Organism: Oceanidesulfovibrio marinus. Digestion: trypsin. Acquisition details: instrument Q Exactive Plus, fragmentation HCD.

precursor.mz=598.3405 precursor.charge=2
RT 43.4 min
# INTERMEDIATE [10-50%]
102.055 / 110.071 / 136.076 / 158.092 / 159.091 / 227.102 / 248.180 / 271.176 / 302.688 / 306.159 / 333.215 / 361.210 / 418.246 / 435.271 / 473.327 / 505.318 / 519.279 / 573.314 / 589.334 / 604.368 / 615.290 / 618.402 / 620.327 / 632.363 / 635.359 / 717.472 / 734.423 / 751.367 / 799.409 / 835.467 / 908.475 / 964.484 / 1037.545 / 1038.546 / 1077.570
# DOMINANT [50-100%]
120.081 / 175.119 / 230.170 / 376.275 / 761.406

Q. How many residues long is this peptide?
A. 8 amino acid residues.

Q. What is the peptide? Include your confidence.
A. {"(tmt)-MTGIEFLR": 0.99}

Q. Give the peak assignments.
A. {"imm(E)": 102.055, "imm(F)": 120.081, "y1-NH3": 158.092, "y1": 175.119, "cleaved tag": 230.170, "y2-NH3": 271.176, "a1": 333.215, "b1": 361.210, "y3-NH3": 418.246, "y3": 435.271, "b3": 519.279, "prec-H2O++": 589.334, "a4": 604.368, "b4": 632.363, "y6": 734.423, "b5": 761.406, "y7": 835.467, "b6": 908.475}

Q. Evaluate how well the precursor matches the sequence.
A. The calculated value is m/z 598.3390, and the resulting error is +2.6 ppm.